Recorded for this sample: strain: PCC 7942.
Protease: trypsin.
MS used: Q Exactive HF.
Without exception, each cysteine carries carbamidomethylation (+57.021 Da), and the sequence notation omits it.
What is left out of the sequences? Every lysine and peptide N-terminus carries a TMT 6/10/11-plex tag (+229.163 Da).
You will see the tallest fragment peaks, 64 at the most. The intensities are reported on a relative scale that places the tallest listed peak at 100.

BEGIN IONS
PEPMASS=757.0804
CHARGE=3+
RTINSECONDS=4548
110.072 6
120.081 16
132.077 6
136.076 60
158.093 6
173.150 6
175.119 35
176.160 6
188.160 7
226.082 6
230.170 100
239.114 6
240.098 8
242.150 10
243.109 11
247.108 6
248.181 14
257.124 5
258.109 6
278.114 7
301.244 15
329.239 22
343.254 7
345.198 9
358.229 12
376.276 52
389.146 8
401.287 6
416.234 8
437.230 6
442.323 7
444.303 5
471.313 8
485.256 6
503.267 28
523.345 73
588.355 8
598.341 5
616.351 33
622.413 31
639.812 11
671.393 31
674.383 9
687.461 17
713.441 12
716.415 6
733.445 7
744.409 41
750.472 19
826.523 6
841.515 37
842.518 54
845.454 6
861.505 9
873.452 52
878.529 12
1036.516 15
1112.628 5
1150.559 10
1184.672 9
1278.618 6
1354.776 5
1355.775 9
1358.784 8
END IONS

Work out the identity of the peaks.
376.276 (y1 +K) | 523.345 (y2 +F) | 622.413 (y3 +V) | 750.472 (y4 +Q) | 878.529 (y5 +Q) | 345.198 (b1 +D) | 416.234 (b2 +A) | 503.267 (b3 +S) | 616.351 (b4 +L) | 744.409 (b5 +Q) | 873.452 (b6 +E) | 1036.516 (b7 +Y) | 1150.559 (b8 +N) | 1278.618 (b9 +Q) | 733.445 (y4-NH3) | 861.505 (y5-NH3) | 485.256 (b3-H2O) | 598.341 (b4-H2O) | 588.355 (a4) | 716.415 (a5) | 845.454 (a6) | 240.098 (internal-QE-H2O) | 242.150 (internal-LQ) | 243.109 (internal-NQ) | 257.124 (internal-QQ) | 258.109 (internal-QE) | 278.114 (internal-YN) | 120.081 (immonium F) | 136.076 (immonium Y) | 230.170 (tag ion)

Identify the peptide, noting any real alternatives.
DASLQEYNQLQQVFK
Probability correct: 0.99

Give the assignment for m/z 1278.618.
m/z 1278.618: b9, the first 9 residues (DASLQEYNQ), charge 1+.

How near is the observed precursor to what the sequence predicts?
We calculate m/z 757.0791, so the error is +1.7 ppm.